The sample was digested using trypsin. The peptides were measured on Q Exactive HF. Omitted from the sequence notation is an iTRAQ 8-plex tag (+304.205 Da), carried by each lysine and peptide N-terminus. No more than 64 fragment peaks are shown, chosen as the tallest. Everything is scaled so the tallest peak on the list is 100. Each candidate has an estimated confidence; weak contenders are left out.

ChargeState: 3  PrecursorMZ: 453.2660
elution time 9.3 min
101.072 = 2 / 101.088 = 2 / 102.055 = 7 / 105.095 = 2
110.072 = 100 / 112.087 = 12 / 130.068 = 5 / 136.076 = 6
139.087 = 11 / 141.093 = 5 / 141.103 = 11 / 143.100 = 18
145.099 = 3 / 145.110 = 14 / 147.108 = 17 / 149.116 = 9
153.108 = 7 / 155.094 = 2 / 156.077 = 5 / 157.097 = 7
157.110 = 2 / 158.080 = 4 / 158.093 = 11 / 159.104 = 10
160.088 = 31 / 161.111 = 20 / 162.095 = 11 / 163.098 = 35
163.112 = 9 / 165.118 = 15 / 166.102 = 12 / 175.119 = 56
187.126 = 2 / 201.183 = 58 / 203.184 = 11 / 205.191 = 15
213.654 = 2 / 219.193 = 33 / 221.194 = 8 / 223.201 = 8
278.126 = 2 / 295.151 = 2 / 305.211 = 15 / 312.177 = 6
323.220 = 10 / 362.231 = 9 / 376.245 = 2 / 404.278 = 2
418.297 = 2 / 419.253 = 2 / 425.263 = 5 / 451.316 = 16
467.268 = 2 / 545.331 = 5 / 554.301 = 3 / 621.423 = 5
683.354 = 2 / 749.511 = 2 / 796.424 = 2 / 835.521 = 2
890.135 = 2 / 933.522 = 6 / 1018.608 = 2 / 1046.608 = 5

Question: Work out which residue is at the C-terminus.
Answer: R (arginine).

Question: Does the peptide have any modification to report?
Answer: No modifications to list.

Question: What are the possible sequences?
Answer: {"TRLEELHR": "high"}

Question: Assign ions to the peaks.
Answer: 175.119 [y(1)] | 312.177 [y(2)] | 425.263 [y(3)] | 554.301 [y(4)] | 683.354 [y(5)] | 796.424 [y(6)] | 933.522 [b(5)] | 467.268 [b(5)^2] | 1046.608 [b(6)] | 157.110 [y(1)-H2O] | 158.093 [y(1)-NH3] | 295.151 [y(2)-NH3] | 545.331 [b(2)-NH3] | 102.055 [imm E] | 110.072 [imm H] | 112.087 [imm R-NH3] | 305.211 [cleaved tag]

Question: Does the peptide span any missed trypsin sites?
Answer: Count: 1. Location: after R2.